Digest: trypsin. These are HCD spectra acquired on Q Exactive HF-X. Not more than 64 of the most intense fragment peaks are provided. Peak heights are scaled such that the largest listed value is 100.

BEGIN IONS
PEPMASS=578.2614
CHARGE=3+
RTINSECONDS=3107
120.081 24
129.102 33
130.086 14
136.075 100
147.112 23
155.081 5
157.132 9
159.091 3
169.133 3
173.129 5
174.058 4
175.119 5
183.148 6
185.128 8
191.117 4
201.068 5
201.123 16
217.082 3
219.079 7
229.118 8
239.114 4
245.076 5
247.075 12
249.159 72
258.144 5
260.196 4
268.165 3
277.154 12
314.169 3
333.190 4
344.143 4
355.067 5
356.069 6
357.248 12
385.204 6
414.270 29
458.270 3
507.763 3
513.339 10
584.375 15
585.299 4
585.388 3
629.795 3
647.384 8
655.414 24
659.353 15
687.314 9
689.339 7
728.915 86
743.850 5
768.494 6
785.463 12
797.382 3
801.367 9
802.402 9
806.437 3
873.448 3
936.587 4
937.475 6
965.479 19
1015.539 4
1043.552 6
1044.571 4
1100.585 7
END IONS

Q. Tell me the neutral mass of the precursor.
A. From (m/z − 1.00728) × 3 we get 1731.762 Da.

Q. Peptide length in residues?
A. Residues: 14.

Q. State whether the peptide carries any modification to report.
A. No, nothing to report.

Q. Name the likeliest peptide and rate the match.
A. MDLDEDTAEKFYQK
Probability correct: 0.99

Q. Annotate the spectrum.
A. 120.08 -> immonium F; 129.10 -> y1-H2O+; 130.09 -> y1-NH3+; 136.08 -> immonium Y; 147.11 -> y1+; 219.08 -> a2+; 247.08 -> b2+; 258.14 -> y2-NH3+; 344.14 -> int(DLD); 507.76 -> y8++; 585.30 -> y4+; 629.80 -> y10++; 687.31 -> y11++; 743.85 -> y12++; 801.37 -> y13++
Probably mixed in: YIYNRSPAIAAVGPIK (3+), giving 260.20 -> y2+; 277.15 -> b2+; 357.25 -> y3+; 414.27 -> y4+; 513.34 -> y5+; 584.38 -> y6+; 655.41 -> y7+; 768.49 -> y8+; 936.59 -> y10+; 965.48 -> b8+